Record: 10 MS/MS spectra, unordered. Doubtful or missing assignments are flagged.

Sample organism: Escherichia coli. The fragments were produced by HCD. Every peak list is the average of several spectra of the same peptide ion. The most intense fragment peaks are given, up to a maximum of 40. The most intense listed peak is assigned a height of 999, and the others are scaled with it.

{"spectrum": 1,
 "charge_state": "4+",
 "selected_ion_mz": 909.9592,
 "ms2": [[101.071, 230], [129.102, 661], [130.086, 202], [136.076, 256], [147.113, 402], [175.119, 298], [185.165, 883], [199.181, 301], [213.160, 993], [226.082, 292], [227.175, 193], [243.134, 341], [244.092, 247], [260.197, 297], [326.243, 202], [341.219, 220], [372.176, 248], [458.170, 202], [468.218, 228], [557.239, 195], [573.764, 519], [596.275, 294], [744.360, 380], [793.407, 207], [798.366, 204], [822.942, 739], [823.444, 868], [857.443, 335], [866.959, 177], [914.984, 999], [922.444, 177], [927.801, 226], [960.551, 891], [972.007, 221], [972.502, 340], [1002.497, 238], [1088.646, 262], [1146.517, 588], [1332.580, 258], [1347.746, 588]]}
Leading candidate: IVLEEC[Carbamidomethyl]LPNQQQNQNPSPC[Carbamidomethyl]AEVKPNAGYVVLK
Certainty: highly likely
Order not fixed by the main ion series: I1-V2, E4-C6, P8-Q14, P16-S17, P18-V22, P24-V30
Assigned peaks: 101.07 = imm. Q | 129.10 = y1-H2O | 130.09 = y1-NH3 | 136.08 = imm. Y | 147.11 = y1 | 185.17 = a2 | 213.16 = b2 | 243.13 = int LE | 260.20 = y2 | 326.24 = b3 | 372.18 = int LEE | 458.17 = int PC[Carbamidomethyl]AE | 468.22 = int PNQQ | 557.24 = int PC[Carbamidomethyl]AEV | 596.28 = int PNQQQ | 744.36 = b6 | 822.94 = y15²⁺ | 823.44 = y15²⁺ iso1 | 857.44 = b7 | 914.98 = y17²⁺ | 960.55 = y9 | 972.01 = y18²⁺ | 972.50 = y18²⁺ iso1 | 1088.65 = y10

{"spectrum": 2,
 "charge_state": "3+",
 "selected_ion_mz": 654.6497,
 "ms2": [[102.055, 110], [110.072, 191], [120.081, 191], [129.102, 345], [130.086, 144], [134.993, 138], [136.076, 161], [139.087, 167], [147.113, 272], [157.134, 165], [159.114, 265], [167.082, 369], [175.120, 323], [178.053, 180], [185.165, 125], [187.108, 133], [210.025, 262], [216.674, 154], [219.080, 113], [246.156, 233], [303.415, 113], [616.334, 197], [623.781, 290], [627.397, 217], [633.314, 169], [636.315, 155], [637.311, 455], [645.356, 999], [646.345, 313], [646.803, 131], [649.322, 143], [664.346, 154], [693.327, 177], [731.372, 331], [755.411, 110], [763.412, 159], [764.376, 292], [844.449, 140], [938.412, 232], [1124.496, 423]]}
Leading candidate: KDRLDNNDM[Oxidation]IDQLEAR
Certainty: highly likely
Order not fixed by the main ion series: K1-M9, Q12-E14
Assigned peaks: 102.06 = imm. E | 175.12 = y1 | 246.16 = y2 | 616.33 = y5 | 633.31 = precursor-CH4SO³⁺ | 731.37 = y6 | 844.45 = y7

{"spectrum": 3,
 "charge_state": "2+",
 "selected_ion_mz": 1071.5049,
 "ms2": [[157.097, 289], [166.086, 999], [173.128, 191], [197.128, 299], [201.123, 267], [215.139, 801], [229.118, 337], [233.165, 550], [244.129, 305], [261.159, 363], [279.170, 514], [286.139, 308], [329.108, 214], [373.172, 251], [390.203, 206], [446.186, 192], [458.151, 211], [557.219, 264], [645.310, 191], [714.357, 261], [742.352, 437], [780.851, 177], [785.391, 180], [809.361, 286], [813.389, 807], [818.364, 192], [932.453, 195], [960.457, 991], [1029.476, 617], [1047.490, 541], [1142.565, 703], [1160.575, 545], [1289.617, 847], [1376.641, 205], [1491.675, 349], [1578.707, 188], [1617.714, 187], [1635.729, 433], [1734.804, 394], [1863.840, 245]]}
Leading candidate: IFETNHAFSIESDSGVELF
Certainty: almost certain
Order not fixed by the main ion series: I1-F2, T4-H6
Assigned peaks: 157.10 = int GV | 166.09 = y1 | 173.13 = int SI-CO | 201.12 = int SI | 229.12 = int VE | 233.17 = a2 | 244.13 = int SGV | 261.16 = b2 | 279.17 = y2 | 286.14 = int GVE | 373.17 = int SGVE | 390.20 = b3 | 645.31 = b11²⁺ | 714.36 = a6 | 742.35 = b6 | 780.85 = b14-H2O²⁺ | 785.39 = a7 | 809.36 = b15-H2O²⁺ | 813.39 = b7 | 818.36 = b15²⁺ | 932.45 = a8 | 960.46 = b8 | 1029.48 = b9-H2O | 1047.49 = b9 | 1142.57 = b10-H2O | 1160.58 = b10 | 1289.62 = b11 | 1376.64 = b12 | 1491.68 = b13 | 1578.71 = b14 | 1617.71 = b15-H2O | 1635.73 = b15 | 1734.80 = b16 | 1863.84 = b17

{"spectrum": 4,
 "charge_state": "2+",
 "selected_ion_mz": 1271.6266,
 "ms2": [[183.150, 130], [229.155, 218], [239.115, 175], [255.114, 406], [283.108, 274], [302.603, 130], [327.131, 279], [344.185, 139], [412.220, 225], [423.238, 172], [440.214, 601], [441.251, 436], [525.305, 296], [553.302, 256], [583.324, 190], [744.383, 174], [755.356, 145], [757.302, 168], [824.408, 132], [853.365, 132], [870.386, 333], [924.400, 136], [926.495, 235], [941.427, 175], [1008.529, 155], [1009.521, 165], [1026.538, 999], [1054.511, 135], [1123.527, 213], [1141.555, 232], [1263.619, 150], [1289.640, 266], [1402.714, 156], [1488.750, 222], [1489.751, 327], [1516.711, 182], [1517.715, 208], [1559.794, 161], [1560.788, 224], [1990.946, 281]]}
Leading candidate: IPDNISDDLASIFDPFGNAVHTAL
Certainty: highly likely
Order not fixed by the main ion series: I1-N4, S6-D7, I12-D14, P15-V20, H21-L24
Assigned peaks: 183.15 = a2 | 239.12 = int HT | 327.13 = int PDN | 412.22 = a4 | 423.24 = y4-H2O | 440.21 = b4 | 441.25 = y4 | 525.31 = a5 | 553.30 = b5 | 755.36 = b7 | 853.37 = b8-NH3 | 870.39 = b8 | 1008.53 = y10-H2O | 1009.52 = y10-NH3 | 1026.54 = y10 | 1054.51 = b10 | 1123.53 = b11-H2O | 1141.56 = b11 | 1488.75 = y14 | 1489.75 = y14 iso1 | 1516.71 = b14 | 1517.72 = b14 iso1 | 1559.79 = y15 | 1560.79 = y15 iso1

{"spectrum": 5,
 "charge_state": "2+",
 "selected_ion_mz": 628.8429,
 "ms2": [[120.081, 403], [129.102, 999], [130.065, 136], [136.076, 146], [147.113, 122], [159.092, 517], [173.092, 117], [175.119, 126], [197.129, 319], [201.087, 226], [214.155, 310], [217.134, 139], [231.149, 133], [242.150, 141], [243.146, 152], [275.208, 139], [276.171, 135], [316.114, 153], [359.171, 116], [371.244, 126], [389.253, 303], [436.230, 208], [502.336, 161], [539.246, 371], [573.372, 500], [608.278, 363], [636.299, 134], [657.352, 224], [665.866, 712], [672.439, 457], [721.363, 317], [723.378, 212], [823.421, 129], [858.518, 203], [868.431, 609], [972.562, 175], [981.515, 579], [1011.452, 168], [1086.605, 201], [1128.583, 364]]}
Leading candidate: KFIFLGDFNR
Certainty: almost certain
Order not fixed by the main ion series: G6-D7, F8-N9
Assigned peaks: 120.08 = imm. F | 175.12 = y1 | 276.17 = b2 | 371.24 = b3-H2O | 389.25 = b3 | 436.23 = y3 | 608.28 = y5 | 721.36 = y6 | 868.43 = y7 | 981.52 = y8 | 1128.58 = y9

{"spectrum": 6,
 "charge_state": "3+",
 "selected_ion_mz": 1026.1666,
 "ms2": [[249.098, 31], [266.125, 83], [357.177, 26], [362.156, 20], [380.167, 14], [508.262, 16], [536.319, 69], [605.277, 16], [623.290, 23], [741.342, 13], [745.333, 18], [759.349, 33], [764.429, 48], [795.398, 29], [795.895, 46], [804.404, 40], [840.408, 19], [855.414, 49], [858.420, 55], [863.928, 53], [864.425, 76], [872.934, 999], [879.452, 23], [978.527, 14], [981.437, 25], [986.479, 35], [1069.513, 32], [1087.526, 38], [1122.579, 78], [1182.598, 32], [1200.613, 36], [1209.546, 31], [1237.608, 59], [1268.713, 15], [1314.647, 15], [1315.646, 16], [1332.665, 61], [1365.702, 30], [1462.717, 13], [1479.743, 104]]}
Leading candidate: IDQLSSDVQTLNAKVDQLSNDVNAMRSD
Certainty: highly likely
Order not fixed by the main ion series: I1-Q3, L4-D7, A13-D28
Assigned peaks: 357.18 = b3 | 741.34 = b7-H2O | 759.35 = b7 | 840.41 = b8-H2O | 858.42 = b8 | 986.48 = b9 | 1069.51 = b10-H2O | 1087.53 = b10 | 1182.60 = b11-H2O | 1200.61 = b11 | 1314.65 = b12 | 1315.65 = b12 iso1

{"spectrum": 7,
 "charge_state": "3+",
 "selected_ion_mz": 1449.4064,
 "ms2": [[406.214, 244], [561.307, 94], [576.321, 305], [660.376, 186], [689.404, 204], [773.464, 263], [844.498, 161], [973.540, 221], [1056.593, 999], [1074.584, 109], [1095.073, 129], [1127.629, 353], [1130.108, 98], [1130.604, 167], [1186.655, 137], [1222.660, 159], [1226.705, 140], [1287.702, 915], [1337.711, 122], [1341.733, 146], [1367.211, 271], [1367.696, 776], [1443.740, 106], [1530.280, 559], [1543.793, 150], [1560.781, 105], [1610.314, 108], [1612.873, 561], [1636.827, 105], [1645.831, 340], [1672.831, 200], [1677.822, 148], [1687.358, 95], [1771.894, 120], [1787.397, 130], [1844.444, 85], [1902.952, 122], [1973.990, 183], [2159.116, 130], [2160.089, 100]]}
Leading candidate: KFGVEVIAETNVPLDPN[Deamidated]VHQAIAMVESDDVAPGNVLGIMQK
Certainty: almost certain
Order not fixed by the main ion series: K1-E5, N11-V12, P13-D15, P16-Q20, S27-D28, P32-V35, G37-I38, M39-K41
Assigned peaks: 406.21 = y3 | 561.31 = b5 | 576.32 = y5 | 660.38 = b6 | 689.40 = y6 | 773.46 = b7 | 844.50 = b8 | 973.54 = b9 | 1056.59 = y10 | 1074.58 = b10 | 1095.07 = b20²⁺ | 1127.63 = y11 | 1130.60 = b21²⁺ | 1222.66 = b23²⁺ | 1226.71 = y12 | 1287.70 = b12 | 1337.71 = b25²⁺ | 1341.73 = y13 | 1367.70 = y26²⁺ | 1443.74 = precursor-NH3³⁺ | 1530.28 = y29²⁺ | 1543.79 = y15 | 1560.78 = b29²⁺ | 1610.31 = b30²⁺ | 1612.87 = b15 | 1636.83 = y31²⁺ | 1645.83 = b31²⁺ | 1672.83 = y16 | 1687.36 = y32²⁺ | 1771.89 = y17 | 1787.40 = y34²⁺ | 1902.95 = y18 | 1973.99 = y19

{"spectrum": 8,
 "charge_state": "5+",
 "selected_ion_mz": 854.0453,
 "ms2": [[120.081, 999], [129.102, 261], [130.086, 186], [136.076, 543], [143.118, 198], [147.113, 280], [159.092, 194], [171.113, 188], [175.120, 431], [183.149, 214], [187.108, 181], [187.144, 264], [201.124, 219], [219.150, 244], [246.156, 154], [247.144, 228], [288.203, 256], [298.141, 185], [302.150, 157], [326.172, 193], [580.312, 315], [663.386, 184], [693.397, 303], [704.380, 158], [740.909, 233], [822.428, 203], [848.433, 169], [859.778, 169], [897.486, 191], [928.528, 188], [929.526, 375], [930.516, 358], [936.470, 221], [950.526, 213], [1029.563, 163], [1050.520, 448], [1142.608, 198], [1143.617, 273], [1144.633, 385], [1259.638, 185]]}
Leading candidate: IADHLLPHLNLQN[Deamidated]ITTMAEQHQGIIQATINNELYEIR
Certainty: about even
Other contenders: IADHLLPHLN[Deamidated]LQNITTMAEQHQGIIQATINNELYEIR - about even
Positional isomers that this scan does not fully resolve.
Assigned peaks (top candidate): 136.08 = imm. Y | 175.12 = y1 | 288.20 = y2 | 580.31 = y4 | 663.39 = b6 | 693.40 = y5 | 740.91 = b13²⁺ | 822.43 = y6 | 859.78 = b23³⁺ | 897.49 = b8 | 936.47 = y7 | 1050.52 = y8

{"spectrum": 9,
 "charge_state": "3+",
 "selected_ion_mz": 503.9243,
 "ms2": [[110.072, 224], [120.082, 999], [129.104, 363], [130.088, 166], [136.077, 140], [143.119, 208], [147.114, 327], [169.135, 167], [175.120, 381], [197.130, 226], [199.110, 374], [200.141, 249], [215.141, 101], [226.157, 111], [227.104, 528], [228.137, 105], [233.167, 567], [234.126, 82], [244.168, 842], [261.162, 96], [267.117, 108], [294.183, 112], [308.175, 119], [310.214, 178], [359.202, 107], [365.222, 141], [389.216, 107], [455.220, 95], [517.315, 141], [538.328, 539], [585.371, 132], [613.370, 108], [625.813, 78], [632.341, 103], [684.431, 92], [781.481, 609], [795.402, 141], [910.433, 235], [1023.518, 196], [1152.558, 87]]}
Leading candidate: IFPEIDYDKVDR
Certainty: almost certain
Order not fixed by the main ion series: I1-F2, V10-D11
Assigned peaks: 120.08 = imm. F | 136.08 = imm. Y | 175.12 = y1 | 233.17 = a2 | 261.16 = b2 | 389.22 = y3 | 455.22 = int PEID | 517.32 = y4 | 632.34 = y5 | 795.40 = y6 | 910.43 = y7 | 1023.52 = y8 | 1152.56 = y9

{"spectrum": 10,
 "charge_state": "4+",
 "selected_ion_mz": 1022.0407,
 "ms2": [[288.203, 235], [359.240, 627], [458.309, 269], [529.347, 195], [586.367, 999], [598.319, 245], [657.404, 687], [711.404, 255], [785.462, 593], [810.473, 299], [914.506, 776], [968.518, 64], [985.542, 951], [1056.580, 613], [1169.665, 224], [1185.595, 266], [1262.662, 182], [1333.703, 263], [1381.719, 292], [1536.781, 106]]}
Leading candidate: IAAN[Deamidated]GGLIVSC[Carbamidomethyl]QPVPDSPLDKPEIVAAMALAAEQAGAVAIR
Certainty: highly likely
Order not fixed by the main ion series: I1-L7, S10-Q12, P13-V14, P15-A29, I40-R41
Assigned peaks: 288.20 = y2 | 359.24 = y3 | 458.31 = y4 | 529.35 = y5 | 586.37 = y6 | 598.32 = b7 | 657.40 = y7 | 711.40 = b8 | 785.46 = y8 | 810.47 = b9 | 914.51 = y9 | 968.52 = y10-NH3 | 985.54 = y10 | 1056.58 = y11 | 1169.67 = y12 | 1185.60 = b12 | 1381.72 = b14